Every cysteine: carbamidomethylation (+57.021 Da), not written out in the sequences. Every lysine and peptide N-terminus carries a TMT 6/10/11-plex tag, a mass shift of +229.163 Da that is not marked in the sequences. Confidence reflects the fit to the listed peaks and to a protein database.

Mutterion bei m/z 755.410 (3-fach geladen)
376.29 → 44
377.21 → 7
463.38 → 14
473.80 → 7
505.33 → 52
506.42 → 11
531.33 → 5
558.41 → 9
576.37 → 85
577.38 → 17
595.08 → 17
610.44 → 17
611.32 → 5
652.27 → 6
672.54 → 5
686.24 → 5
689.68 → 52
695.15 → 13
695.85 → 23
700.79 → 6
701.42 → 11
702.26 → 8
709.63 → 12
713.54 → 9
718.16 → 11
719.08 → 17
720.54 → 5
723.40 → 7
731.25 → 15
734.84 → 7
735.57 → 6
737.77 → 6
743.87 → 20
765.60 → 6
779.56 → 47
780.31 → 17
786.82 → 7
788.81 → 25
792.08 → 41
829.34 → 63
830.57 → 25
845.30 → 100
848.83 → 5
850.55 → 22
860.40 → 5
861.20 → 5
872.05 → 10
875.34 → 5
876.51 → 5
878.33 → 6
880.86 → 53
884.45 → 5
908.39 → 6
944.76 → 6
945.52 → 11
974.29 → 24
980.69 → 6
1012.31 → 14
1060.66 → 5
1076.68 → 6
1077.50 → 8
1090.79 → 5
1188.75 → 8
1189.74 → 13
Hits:
1. DLGWQPYVNSWLAEK | 0.99
Modifications: only the fixed ones
Monoisotopic mass: 2263.2043 Da
Backbone bonds with an ion: 8 of 14
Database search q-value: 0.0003
Protein's organism: Paratrimastix pyriformis
Measured neutral mass: 2263.208 Da
Residues whose order the peaks leave open: D1-W4, P6-V8, N9-S10
Peak assignments: y1 (376.29) | y2 (505.33) | y3 (576.37) | y7 (1076.68) | b4 (701.42) | b5 (829.34) | b8 (1188.75) | b8(2+) (595.08) | b10(2+) (695.85) | b11(2+) (788.81) | b12(2+) (845.30) | b13(2+) (880.86) | y3-H2O (558.41) | y10-H2O(2+) (709.63) | b11-H2O(2+) (779.56) | y1+i (377.21) | y2+i (506.42) | y3+i (577.38)

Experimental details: The biological material was derived from Paratrimastix pyriformis. Recorded for this sample: material: cells; tmt channels: differential centrifugation subcellular fractions (LOPIT). Proteins were proteolysed with trypsin. Fragment spectra were generated by CID and measured on Orbitrap Fusion. Fragment tolerance: 0.5 m/z.